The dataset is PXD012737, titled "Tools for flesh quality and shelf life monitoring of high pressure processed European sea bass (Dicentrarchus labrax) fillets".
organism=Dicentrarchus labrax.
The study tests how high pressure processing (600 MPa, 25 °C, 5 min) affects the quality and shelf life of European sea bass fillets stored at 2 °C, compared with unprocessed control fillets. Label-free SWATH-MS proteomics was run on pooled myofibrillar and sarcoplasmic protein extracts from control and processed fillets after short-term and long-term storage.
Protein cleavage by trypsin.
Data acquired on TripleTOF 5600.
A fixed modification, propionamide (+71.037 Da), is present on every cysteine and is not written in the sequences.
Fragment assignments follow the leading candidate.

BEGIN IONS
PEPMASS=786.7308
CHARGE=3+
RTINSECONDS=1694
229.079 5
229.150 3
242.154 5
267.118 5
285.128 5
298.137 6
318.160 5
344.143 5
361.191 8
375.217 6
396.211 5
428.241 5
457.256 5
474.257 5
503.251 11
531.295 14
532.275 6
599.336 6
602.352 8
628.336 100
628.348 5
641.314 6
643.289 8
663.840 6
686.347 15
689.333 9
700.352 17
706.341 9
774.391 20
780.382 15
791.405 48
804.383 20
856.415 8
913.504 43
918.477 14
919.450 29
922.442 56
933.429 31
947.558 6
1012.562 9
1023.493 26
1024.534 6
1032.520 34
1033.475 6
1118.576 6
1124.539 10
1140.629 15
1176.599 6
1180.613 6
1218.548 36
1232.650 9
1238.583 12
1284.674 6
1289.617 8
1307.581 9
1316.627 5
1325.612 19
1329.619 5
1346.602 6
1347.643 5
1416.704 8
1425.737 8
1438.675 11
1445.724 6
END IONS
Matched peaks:
* 503.251 = y4
* 804.383 = y7
* 933.429 = y8
* 1218.548 = y11
* 1346.602 = y12
* 913.504 = b8
* 457.256 = b8++
* 1012.562 = b9
* 1140.629 = b10
* 599.336 = b11++
* 663.840 = b12++
* 1425.737 = b13
* 1180.613 = b11-NH3
* 919.450 = b17-H2O++
* 344.143 = internal-VED
Sequence: KLESDLVQVQGEVEDSVQEAR, probability 0.90
Mods: none
Share of listed intensity explained: 28%
Order not shown by the fragments: K1-Q8, D15-V17, Q18-R21